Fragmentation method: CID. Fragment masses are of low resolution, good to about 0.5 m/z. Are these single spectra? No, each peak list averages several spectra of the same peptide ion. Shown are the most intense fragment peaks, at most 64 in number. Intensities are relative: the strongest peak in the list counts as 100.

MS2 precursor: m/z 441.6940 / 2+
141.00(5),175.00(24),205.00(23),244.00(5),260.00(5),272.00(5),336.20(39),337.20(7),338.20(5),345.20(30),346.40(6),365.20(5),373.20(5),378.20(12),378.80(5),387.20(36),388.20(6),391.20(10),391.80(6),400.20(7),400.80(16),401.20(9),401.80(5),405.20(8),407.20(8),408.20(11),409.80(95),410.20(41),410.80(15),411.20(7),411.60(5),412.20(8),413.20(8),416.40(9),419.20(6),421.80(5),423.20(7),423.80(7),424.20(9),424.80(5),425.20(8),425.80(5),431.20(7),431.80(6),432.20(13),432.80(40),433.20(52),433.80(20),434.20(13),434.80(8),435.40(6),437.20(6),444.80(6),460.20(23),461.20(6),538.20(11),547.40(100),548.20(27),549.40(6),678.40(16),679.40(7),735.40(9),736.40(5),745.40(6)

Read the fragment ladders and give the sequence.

Taking the precursor at m/z 441.6940 with its charge of 2+, we get a neutral mass of 881.373 Da.

y series from the C-terminal end, starting value H2O + H+ (19.018):
y1 175.00: +155.98 = R
y3 345.20: +170.20 = a gap, perhaps A + V, or G + L/I
y4 460.20: +115.00 = D
y5 547.40: +87.20 = S
y6 678.40: +131.00 = M
y7 735.40: +57.00 = G
From the last y ion to the whole peptide (MH+): 146.98 = a mass that would fit F, or M(+15.99)

The b-ion series, read from the N-terminus, with a start of 1.007 (one proton):
b2 205.00: +203.99 = a gap, perhaps C + T, or F + G, or G + M(+15.99)
b3 336.20: +131.20 = M
b4 423.20: +87.00 = S
b5 538.20: +115.00 = D
MH+ minus water minus the last b ion: 326.17 = a mass that would fit Y + Y

Partial sequence: [146.98]GMSD[170.20]R.

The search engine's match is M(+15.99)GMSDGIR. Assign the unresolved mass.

146.98 Da is M(+15.99), whose residues add up to 147.035.
170.20 Da is GI, whose residues add up to 170.106.
The peptide's calculated mass is 881.374 Da.

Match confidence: secure, 99%
Annotated peaks: y1+ = 175.00, b2+ = 205.00, b3+ = 336.20, y3+ = 345.20, b4-H2O+ = 405.20, b4+ = 423.20, precursor-H2O++ = 432.80, y4+ = 460.20, y4+ 13C = 461.20, b5+ = 538.20, y5+ = 547.40, y6+ = 678.40, y6+ 13C = 679.40, y7+ = 735.40, y7+ 13C = 736.40